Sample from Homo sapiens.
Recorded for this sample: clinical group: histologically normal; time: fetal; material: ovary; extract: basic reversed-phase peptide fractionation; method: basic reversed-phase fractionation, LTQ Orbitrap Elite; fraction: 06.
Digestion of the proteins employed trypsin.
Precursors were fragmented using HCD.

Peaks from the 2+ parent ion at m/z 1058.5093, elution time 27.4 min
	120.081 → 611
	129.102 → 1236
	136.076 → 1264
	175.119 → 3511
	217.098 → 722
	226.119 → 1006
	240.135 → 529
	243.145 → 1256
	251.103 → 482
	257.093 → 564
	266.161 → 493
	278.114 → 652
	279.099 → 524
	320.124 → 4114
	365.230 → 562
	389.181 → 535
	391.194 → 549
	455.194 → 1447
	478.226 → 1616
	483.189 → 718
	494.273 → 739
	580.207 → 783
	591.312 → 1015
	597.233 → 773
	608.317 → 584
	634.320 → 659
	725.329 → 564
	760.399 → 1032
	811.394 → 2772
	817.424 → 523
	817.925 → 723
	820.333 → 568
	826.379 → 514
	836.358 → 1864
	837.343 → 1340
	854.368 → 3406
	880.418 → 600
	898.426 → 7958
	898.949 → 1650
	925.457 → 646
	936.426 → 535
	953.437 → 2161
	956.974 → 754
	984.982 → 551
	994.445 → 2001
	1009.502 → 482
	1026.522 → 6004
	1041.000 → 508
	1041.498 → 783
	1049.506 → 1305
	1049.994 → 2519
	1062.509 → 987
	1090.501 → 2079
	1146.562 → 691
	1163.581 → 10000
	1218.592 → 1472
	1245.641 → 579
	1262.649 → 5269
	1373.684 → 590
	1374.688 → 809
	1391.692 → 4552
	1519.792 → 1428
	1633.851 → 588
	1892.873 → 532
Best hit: FGDYNKEVHKSGYLSSER (confidence 99%)
Chemical formula: C93H138N26O31; Monoisotopic mass: 2115.0021 Da; Precursor mass error: +0.9 ppm; Share of listed intensity explained: 86%; Source protein: Ezrin (EZR, P15311); Location: 134-151; Measured neutral mass: 2115.004 Da; Order not fixed by the main ion series: G2-D3, G12-Y13, S16-E17
Peaks accounted for:
120.081 → imm(F)
136.076 → imm(Y)
175.119 → y1
243.145 → internal NK
251.103 → internal DY-CO
266.161 → internal HK
278.114 → internal YN
279.099 → internal DY
320.124 → b3
365.230 → internal VHK
391.194 → y3
455.194 → a4
478.226 → y4
483.189 → b4
494.273 → internal KEVH
580.207 → b5-NH3
591.312 → y5
597.233 → b5
725.329 → b6
760.399 → y13^2
811.394 → y7
817.424 → y14^2
817.925 → y14^2+i
826.379 → a7
836.358 → b7-H2O
837.343 → b7-NH3
854.368 → b7
880.418 → y8-H2O
898.426 → y8
898.949 → y15^2
953.437 → b8
984.982 → y17^2
1009.502 → y9-NH3
1026.522 → y9
1049.506 → p-H2O^2
1049.994 → p-NH3^2
1062.509 → a9
1090.501 → b9
1146.562 → y10-NH3
1163.581 → y10
1218.592 → b10
1262.649 → y11
1373.684 → y12-H2O
1374.688 → y12-H2O+i
1391.692 → y12
1519.792 → y13